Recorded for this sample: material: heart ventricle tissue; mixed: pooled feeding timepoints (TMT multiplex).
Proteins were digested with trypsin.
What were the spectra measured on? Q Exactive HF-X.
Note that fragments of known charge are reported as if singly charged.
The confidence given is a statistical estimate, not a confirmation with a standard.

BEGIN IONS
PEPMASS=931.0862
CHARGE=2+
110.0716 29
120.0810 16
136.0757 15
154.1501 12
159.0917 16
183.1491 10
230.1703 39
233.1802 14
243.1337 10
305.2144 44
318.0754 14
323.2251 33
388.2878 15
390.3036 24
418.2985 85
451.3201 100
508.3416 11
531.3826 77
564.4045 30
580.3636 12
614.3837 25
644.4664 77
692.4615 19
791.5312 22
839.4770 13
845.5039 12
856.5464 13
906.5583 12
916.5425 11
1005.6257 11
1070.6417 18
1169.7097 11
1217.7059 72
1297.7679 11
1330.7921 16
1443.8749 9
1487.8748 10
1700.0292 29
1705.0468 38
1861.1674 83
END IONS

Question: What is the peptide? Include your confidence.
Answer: (tmtpro)-LILPN(deam)VDVQLK(tmtpro), firm, 98%

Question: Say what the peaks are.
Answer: 305.21 [tag ion], 390.30 [a1], 418.30 [b1], 451.32 [y1], 531.38 [b2], 564.40 [y2], 644.47 [b3], 692.46 [y3], 791.53 [y4], 856.55 [b5], 906.56 [y5], 1005.63 [y6], 1070.64 [b7], 1169.71 [b8], 1217.71 [y8], 1297.77 [b9], 1330.79 [y9], 1443.87 [y10], 1861.17 [p]

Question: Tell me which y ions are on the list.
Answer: y1, y2, y3, y4, y5, y6, y8, y9 and y10.

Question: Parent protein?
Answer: Isocitrate dehydrogenase [NADP] (IDH2, A0A9F2R1W4), residues 18 to 28.

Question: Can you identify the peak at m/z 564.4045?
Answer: m/z 564.4045, ion y2, the last 2 residues (LK), charge 1+.